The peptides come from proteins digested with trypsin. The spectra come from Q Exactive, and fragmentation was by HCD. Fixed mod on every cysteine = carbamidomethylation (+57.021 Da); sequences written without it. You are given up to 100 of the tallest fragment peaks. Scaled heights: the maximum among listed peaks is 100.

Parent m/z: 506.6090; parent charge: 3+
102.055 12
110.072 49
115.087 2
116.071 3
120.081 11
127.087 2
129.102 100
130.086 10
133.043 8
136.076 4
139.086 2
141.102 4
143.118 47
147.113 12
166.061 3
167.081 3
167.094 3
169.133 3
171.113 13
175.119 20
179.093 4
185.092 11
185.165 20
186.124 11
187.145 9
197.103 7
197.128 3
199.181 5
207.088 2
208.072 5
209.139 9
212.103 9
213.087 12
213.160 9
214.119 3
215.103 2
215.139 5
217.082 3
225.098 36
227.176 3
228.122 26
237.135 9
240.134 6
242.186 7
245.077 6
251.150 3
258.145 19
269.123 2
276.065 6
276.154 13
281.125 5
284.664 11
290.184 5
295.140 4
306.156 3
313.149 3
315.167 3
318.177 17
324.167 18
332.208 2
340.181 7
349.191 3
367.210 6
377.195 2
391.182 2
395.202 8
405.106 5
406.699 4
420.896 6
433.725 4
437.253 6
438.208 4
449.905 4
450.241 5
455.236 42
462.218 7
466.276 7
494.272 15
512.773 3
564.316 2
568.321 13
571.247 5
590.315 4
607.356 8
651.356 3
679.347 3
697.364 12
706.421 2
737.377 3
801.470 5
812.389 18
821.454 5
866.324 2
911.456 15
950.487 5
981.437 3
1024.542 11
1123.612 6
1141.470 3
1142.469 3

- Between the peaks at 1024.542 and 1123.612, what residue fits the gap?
  The residue matching the gap of 99.070 is valine (V), residue mass 99.068.

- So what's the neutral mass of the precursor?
  1516.805 Da. Working: subtract the proton mass 1.00728 from the m/z, then multiply by 3.

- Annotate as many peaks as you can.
  110.072 imm H, 143.118 a2, 455.236 y3, 225.098 int(SH), 228.122 y3^2, 175.119 y1, 185.165 int(VI-CO), 258.145 b3, 812.389 y6, 324.167 int(SHV), 318.177 y2, 494.272 b5, 911.456 y7, 276.154 y4-NH3^2, 568.321 y4, 171.113 b2, 102.055 imm E, 697.364 y5, 284.664 y4^2, 1024.542 y8, 213.160 int(VI), 237.135 int(HV), 209.139 int(HV-CO), 395.202 b4, 607.356 b6, 466.276 a5, 340.181 y5-H2O^2, 197.103 int(SH-CO), 1123.612 y9, 420.896 y10^3, 245.077 int(DE), 240.134 b3-H2O, 367.210 a4, 437.253 int(ISHV), 821.454 b8, 450.241 y11^3 iso1, 281.125 int(HE(+14.02)), 950.487 b9, 406.699 y6^2, 449.905 y11^3, 438.208 y3-NH3, 217.082 int(DE-CO), 679.347 y5-H2O, 512.773 y8^2, 251.150 int(IH), 306.156 int(SHV-H2O), 215.103 int(VD), 377.195 b4-H2O, 207.088 int(SH-H2O), 706.421 b7

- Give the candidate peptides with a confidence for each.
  {"GISHVIVDEIHE(+14.02)R": "highly likely"}